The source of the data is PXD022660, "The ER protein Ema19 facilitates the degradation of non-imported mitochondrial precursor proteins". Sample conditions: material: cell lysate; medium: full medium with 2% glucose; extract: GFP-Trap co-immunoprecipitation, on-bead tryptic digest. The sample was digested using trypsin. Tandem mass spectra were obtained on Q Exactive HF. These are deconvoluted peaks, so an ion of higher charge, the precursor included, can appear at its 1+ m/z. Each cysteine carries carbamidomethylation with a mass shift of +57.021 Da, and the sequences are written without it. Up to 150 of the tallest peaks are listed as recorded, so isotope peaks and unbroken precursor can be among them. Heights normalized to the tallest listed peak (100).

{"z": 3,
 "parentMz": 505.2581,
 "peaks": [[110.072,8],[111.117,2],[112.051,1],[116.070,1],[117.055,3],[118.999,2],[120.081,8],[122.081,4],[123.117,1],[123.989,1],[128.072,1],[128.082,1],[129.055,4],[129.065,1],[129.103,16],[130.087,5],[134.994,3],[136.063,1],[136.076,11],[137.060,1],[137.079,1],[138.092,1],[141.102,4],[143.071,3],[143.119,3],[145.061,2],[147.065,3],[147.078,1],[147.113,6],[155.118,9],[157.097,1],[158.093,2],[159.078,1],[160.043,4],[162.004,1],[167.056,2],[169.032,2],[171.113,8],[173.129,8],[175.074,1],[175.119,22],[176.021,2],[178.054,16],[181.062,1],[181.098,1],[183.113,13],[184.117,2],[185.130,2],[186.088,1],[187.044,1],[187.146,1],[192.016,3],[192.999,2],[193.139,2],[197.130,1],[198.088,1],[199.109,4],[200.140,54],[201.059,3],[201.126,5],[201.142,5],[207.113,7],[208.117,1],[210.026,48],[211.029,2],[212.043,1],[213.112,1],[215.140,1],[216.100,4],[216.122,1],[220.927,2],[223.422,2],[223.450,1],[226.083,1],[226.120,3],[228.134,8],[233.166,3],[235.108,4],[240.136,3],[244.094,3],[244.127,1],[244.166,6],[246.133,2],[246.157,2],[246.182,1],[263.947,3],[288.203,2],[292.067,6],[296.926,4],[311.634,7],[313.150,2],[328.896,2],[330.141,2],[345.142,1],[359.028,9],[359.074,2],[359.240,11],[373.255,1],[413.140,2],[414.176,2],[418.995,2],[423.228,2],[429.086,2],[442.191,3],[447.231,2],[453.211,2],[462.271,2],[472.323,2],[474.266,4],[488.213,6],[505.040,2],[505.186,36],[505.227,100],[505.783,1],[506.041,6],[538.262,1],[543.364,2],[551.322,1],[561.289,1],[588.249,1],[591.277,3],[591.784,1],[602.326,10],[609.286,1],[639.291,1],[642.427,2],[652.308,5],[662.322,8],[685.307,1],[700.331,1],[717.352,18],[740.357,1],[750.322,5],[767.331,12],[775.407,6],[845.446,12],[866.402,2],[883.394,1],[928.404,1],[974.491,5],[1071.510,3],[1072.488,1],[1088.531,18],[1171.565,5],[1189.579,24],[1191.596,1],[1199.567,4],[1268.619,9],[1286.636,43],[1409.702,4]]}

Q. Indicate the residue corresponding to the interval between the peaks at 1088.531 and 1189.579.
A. Gap 101.048: threonine (T), residue mass 101.048.

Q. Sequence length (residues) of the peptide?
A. Length: 13 residues.

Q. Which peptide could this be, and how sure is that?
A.
* NLPTNEKDQDAIR [99%]

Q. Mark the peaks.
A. 175.119 y1, 288.203 y2, 359.240 y3, 474.266 y4, 602.326 y5, 717.352 y6, 845.446 y7, 423.228 y7^2, 974.491 y8, 1088.531 y9, 1189.579 y10, 1286.636 y11, 228.134 b2, 158.093 y1-17, 700.331 y6-17, 1071.510 y9-17, 1171.565 y10-18, 1268.619 y11-18, 200.140 a2, 313.150 internal PTN, 345.142 internal TNE, 442.191 internal PTNE, 201.142 a2 iso1

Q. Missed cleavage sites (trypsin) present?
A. 1 in total, after K7.

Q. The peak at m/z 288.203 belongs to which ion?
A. m/z: 288.203 | Ion: y2 | Description: the last 2 residues (IR), charge 1+